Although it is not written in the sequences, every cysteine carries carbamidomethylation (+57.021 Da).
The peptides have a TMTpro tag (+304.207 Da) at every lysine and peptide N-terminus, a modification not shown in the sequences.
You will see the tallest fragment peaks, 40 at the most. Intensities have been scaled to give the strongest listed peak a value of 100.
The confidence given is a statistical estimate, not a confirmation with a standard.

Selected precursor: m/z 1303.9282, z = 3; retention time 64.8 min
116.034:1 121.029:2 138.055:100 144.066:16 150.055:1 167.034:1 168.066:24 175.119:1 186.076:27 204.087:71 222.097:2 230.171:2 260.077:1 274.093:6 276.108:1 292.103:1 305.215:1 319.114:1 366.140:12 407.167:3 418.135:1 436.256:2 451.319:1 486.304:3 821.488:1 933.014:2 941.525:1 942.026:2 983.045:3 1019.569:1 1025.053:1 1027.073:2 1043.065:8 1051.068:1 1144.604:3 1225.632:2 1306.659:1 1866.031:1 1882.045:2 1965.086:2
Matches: {"MIENGSLSFLPTLR with an N-glycan of about 2028 Da, composition not settled": "highly likely, 90%"}
Ions assigned:
HexNAc fragment oxonium	138.055
HexNAc fragment oxonium	144.066
HexNAc-2H2O oxonium	168.066
y1	175.119
HexNAc-H2O oxonium	186.076
HexNAc oxonium	204.087
NeuAc-H2O oxonium	274.093
NeuAc oxonium	292.103
whole tag	305.215
HexHexNAc oxonium	366.140
b1	436.256
y4	486.304
Y0^2	941.525
Y0^2 13C	942.026
Y1^2	1043.065
Y2^2	1144.604
Y3^2	1225.632
Y4^2	1306.659
Y0	1882.045

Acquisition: Origin (species): Homo sapiens. Digestion enzyme: trypsin. Peptides were fragmented with HCD and the spectra were recorded on Orbitrap Ascend.